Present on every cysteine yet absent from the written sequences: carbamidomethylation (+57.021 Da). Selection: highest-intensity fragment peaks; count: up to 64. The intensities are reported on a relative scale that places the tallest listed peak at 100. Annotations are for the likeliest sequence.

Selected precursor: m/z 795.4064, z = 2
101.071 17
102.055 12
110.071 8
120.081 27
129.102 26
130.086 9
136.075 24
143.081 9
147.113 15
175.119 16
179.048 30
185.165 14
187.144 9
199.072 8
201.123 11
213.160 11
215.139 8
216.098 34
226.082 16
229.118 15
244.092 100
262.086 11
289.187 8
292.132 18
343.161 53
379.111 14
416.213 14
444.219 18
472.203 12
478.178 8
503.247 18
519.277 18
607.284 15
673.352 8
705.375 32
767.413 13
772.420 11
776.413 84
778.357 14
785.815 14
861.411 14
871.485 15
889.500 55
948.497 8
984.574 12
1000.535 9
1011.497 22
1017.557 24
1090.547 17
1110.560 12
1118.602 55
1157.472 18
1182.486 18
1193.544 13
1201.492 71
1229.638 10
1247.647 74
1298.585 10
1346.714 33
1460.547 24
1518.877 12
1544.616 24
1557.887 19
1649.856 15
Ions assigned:
ion	m/z
y1	147.113
y3	289.187
y5	519.277
y7	705.375
y8	776.413
y9	889.500
y10	1017.557
y11	1118.602
y12	1247.647
y13	1346.714
b2	244.092
b3	343.161
b4	472.203
y1-H2O	129.102
y1-NH3	130.086
y2-NH3	201.123
y9-H2O	871.485
y10-NH3	1000.535
y12-H2O	1229.638
b2-H2O	226.082
a2	216.098
int AA	143.081
int EV	229.118
imm Q	101.071
imm E	102.055
Suggested sequence: NEVETQIASVTEAAK
Estimated confidence: very high
Chemical formula: C66H112N18O27
Precursor mass error: +2.4 ppm
Explained intensity: 54%
Residues whose order the peaks leave open: N1-E2, S9-V10, T11-E12

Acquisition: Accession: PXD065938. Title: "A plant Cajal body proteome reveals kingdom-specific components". organism=Nicotiana benthamiana. Recorded for this sample: material: leaf nuclear fractions and isolated Cajal bodies; extract: fluorescence-activated sorted nuclei and particles, crosslink reversed; method: label-free, Orbitrap Exploris 480, top20 HCD; pooled peak list. The digesting enzyme was trypsin. Fragments with a clear isotope pattern were recalculated as singly charged ions.